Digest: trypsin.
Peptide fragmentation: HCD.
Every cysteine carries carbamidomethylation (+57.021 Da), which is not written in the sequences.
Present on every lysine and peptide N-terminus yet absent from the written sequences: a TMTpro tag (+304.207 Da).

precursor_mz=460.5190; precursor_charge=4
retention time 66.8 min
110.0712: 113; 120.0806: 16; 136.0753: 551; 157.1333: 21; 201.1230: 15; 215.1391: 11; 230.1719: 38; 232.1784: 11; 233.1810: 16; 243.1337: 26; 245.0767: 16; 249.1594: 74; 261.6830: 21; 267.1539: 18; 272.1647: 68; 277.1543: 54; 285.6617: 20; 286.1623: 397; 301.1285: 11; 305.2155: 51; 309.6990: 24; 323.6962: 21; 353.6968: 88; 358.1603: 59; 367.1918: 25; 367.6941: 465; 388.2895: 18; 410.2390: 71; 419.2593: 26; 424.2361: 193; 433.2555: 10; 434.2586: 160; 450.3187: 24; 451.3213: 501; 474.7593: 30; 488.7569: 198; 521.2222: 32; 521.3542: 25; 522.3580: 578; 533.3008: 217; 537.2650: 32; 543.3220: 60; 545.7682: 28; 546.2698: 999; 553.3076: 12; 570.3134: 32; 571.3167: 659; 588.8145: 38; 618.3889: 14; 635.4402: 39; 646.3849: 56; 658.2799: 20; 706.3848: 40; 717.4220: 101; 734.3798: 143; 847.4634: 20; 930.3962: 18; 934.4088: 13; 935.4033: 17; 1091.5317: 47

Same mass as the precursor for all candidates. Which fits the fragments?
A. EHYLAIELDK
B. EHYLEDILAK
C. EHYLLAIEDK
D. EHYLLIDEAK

Best fit: B
Count the b and y ions that match: 8 for A, 14 for B, 8 for C and 10 for D.

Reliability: very strong, 99%
Fragment matches:
110.0712,H immonium
136.0753,Y immonium
215.1391,internal-LE-CO
243.1337,internal-LE
245.0767,internal-ED
261.6830,y2 2+
277.1543,b2-H2O 2+
286.1623,b2 2+
301.1285,internal-HY
305.2155,tag ion
358.1603,internal-LED
367.6941,b3 2+
424.2361,b4 2+
434.2586,b1
451.3213,y1
488.7569,b5 2+
521.2222,internal-YLED
522.3580,y2
537.2650,b6-H2O 2+
543.3220,a2
546.2698,b6 2+
553.3076,b2-H2O
571.3167,b2
635.4402,y3
706.3848,a3
734.3798,b3
847.4634,b4
1091.5317,b6